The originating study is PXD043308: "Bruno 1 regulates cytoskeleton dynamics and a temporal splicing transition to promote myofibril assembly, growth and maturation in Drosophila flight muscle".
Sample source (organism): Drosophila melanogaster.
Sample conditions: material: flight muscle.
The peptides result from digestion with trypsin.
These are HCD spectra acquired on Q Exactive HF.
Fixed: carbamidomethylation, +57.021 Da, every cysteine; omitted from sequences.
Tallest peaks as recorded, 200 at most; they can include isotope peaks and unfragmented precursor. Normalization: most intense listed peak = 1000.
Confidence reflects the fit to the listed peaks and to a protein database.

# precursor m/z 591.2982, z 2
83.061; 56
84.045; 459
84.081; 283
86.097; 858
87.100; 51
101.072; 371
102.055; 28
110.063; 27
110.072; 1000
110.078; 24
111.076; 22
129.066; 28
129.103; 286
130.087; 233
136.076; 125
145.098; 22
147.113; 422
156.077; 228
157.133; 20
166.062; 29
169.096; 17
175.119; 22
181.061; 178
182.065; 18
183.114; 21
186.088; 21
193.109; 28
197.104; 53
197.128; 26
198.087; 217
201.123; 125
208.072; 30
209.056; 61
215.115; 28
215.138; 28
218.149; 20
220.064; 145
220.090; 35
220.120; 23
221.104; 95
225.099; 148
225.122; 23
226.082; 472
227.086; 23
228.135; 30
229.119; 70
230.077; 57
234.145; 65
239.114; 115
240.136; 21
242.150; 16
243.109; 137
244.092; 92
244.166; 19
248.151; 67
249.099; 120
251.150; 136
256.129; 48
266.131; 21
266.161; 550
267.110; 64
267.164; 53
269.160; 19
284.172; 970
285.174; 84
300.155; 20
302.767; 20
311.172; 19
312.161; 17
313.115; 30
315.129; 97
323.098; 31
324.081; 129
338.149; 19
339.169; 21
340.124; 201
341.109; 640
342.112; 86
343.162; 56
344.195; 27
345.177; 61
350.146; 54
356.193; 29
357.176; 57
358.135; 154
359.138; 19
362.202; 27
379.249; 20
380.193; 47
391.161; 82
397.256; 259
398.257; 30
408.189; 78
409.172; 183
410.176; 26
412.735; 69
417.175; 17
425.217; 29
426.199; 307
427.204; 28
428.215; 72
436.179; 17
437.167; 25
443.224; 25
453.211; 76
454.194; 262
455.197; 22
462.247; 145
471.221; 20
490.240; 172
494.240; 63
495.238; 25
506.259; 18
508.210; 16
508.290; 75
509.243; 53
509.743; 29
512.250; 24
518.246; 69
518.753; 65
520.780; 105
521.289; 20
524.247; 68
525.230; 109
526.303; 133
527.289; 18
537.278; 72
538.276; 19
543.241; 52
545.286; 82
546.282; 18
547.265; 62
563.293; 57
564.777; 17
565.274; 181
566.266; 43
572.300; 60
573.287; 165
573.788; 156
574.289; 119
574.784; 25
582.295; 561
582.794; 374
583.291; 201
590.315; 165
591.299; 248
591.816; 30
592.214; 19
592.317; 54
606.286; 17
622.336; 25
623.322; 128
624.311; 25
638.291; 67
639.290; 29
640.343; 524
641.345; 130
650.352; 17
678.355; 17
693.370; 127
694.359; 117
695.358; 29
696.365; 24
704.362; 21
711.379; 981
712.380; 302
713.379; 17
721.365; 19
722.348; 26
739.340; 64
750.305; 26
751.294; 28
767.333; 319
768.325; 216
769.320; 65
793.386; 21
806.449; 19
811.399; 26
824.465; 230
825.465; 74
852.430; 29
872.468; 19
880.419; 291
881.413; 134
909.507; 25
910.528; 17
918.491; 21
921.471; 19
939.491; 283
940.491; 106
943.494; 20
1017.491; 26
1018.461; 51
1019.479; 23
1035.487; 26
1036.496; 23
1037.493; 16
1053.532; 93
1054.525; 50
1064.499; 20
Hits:
* QNDLANEIHK (0.99)
PTMs: none; Calculated monoisotopic mass: 1180.5836 Da; Intensity explained: 71%; Backbone bonds with an ion: 9 of 9; Observed mass: 1180.582 Da; Order not fixed by the main ion series: none
Peaks accounted for:
m/z 84.05: Imm-E-H2O
m/z 84.08: Imm-K-NH3
m/z 86.10: Imm-L/I
m/z 87.10: Imm-L/I M+1
m/z 101.07: a1
m/z 102.06: Imm-E
m/z 110.07: Imm-H
m/z 111.08: Imm-H M+1
m/z 129.10: y1-H2O
m/z 130.09: y1-NH3
m/z 147.11: y1
m/z 186.09: int. AN
m/z 201.12: int. DL-CO
m/z 215.12: a2
m/z 225.10: b2-H2O
m/z 226.08: b2-NH3
m/z 227.09: b2-NH3 M+1
m/z 229.12: int. DL
m/z 230.08: int. ND
m/z 243.11: b2
m/z 244.09: int. NE
m/z 251.15: int. IH
m/z 266.16: y2-H2O
m/z 267.16: y2-H2O M+1
m/z 284.17: y2
m/z 285.17: y2 M+1
m/z 300.16: int. DLA
m/z 312.16: y5-NH3^2+
m/z 315.13: int. ANE
m/z 339.17: int. NEI-H2O
m/z 340.12: b3-H2O
m/z 341.11: b3-NH3
m/z 342.11: b3-NH3 M+1
m/z 343.16: int. NDL
m/z 356.19: y6^2+
m/z 357.18: int. NEI
m/z 358.14: b3
m/z 359.14: b3 M+1
m/z 379.25: y3-H2O
m/z 380.19: int. EIH
m/z 397.26: y3
m/z 398.26: y3 M+1
m/z 412.74: y7^2+
m/z 428.22: int. LANE
m/z 443.22: a4
m/z 453.21: b4-H2O
m/z 454.19: b4-NH3
m/z 455.20: b4-NH3 M+1
m/z 471.22: b4
m/z 494.24: int. NEIH
m/z 495.24: int. NEIH M+1
m/z 508.29: y4-H2O
m/z 509.24: b9-H2O^2+
m/z 509.74: b9-H2O^2+ M+1
m/z 518.25: b9^2+
m/z 524.25: b5-H2O
m/z 525.23: b5-NH3
m/z 526.30: y4
m/z 582.30: prec-H2O^2+
m/z 582.79: prec-H2O^2+ M+1
m/z 583.29: prec-H2O^2+ M+2
m/z 591.30: prec^2+
m/z 622.34: y5-H2O
m/z 623.32: y5-NH3
m/z 638.29: b6-H2O
m/z 639.29: b6-H2O M+1
m/z 640.34: y5
m/z 641.35: y5 M+1
m/z 693.37: y6-H2O
m/z 694.36: y6-NH3
m/z 695.36: y6-NH3 M+1
m/z 696.37: y6-NH3 M+2
m/z 711.38: y6
m/z 712.38: y6 M+1
m/z 713.38: y6 M+2
m/z 767.33: b7-H2O
m/z 806.45: y7-H2O
m/z 824.47: y7
m/z 825.47: y7 M+1
m/z 880.42: b8-H2O
m/z 939.49: y8
m/z 940.49: y8 M+1
m/z 1018.46: b9-NH3
m/z 1035.49: b9
m/z 1036.50: b9 M+1
m/z 1037.49: b9 M+2
m/z 1053.53: y9